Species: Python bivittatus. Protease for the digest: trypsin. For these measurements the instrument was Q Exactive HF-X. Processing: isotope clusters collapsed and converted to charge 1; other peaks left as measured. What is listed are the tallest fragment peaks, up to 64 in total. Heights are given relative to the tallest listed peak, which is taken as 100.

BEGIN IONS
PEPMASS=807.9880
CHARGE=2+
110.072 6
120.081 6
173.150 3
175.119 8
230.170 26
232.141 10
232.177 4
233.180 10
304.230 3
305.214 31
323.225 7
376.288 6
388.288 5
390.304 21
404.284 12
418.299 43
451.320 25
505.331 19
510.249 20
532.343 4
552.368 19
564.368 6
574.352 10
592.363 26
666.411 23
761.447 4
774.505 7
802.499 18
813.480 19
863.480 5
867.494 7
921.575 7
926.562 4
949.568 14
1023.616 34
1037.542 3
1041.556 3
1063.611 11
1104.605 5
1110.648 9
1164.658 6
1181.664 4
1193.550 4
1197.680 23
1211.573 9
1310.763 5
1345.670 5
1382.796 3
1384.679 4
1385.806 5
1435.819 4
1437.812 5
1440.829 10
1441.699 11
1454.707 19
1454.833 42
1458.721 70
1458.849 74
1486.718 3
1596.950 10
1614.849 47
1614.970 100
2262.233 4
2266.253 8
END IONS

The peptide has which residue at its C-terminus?
Lysine, written K.

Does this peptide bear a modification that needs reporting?
Yes: a TMTpro tag on the N-terminus and a TMTpro tag on K9.

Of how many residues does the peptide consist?
It has 9 residues.

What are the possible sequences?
{"[+304.2071]-ISSPLFNTK[+304.2071]": 0.99}

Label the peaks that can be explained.
451.320 = y1; 552.368 = y2; 666.411 = y3; 813.480 = y4; 926.562 = y5; 1023.616 = y6; 1110.648 = y7; 1197.680 = y8; 418.299 = b1; 505.331 = b2; 592.363 = b3; 802.499 = b5; 949.568 = b6; 1063.611 = b7; 1164.658 = b8; 574.352 = b3-18; 390.304 = a1; 564.368 = a3; 774.505 = a5; 921.575 = a6; 1614.970 = parent; 120.081 = imm. F; 305.214 = tag ion

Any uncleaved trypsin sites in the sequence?
It has none.